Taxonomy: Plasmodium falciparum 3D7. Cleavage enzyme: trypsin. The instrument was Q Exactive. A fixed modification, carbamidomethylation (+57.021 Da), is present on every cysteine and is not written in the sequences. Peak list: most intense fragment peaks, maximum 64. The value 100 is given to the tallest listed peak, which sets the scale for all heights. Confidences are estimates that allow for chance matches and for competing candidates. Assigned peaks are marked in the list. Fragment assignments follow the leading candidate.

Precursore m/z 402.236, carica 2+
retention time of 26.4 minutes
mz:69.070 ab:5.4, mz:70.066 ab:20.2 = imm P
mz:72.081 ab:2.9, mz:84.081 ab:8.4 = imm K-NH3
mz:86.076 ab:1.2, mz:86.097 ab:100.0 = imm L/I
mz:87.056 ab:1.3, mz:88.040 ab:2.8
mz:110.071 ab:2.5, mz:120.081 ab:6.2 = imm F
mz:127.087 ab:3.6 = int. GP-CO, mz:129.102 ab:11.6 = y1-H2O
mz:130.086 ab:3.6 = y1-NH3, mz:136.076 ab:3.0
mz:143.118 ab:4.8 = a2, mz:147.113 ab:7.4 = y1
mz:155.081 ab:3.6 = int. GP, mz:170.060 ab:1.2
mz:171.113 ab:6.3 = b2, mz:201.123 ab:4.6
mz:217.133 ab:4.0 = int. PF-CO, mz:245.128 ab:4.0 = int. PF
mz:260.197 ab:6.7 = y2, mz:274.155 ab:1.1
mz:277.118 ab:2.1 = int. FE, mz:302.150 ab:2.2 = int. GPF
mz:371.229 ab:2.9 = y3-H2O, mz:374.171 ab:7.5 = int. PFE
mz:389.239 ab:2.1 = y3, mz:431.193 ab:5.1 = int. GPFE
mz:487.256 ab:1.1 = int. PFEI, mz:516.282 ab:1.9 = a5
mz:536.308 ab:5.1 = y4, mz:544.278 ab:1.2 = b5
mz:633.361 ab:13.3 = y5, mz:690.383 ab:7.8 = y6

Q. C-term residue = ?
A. Lysine, i.e. K.

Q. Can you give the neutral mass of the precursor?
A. 802.457 Da, obtained as 2 × (m/z − 1.00728).

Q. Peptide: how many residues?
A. It contains 7 residues.

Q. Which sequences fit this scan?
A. IGPFEIK
Certainty: almost certain

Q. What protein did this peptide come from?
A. Plasmepsin IX (PMIX, Q8ILG2), residues 307 to 313.

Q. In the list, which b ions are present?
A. b2 and b5.

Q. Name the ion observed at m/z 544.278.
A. At m/z 544.278 the ion is b5, which denotes the first 5 residues (IGPFE), charge 1+.